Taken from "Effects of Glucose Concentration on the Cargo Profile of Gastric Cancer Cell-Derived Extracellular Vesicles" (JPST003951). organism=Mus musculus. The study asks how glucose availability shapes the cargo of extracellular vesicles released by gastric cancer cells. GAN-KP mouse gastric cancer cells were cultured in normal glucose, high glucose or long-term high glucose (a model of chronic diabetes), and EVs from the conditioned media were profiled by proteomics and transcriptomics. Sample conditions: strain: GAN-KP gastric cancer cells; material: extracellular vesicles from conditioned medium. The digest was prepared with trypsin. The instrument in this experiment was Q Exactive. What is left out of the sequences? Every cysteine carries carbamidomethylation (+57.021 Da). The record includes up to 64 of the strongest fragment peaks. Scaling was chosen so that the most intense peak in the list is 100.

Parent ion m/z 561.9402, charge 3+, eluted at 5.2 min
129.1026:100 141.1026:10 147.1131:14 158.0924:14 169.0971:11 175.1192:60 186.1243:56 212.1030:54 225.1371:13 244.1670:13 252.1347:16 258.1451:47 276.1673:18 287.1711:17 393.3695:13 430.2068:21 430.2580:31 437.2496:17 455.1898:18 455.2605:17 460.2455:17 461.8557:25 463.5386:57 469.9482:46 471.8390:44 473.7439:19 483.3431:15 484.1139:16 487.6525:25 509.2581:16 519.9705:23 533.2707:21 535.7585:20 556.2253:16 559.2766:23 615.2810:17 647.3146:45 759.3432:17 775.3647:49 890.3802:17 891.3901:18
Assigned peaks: 158.0924 y1-NH3 | 169.0971 b2-NH3 | 175.1192 y1 | 186.1243 b2 | 287.1711 b3 | 437.2496 b5-H2O | 455.1898 int(PNQD) | 455.2605 b5 | 533.2707 y4 | 615.2810 y10 2+ | 647.3146 y5 | 775.3647 y6
Best hit: GKTPAPNQDQNTQER
Reliability: very strong
Elemental formula: C67H110N24O27
Calculated mass: 1682.7972 Da
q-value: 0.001
From protein: InaD-like protein (Patj, Q63ZW7)
Protein positions: 1179-1193
Taxon: Mus musculus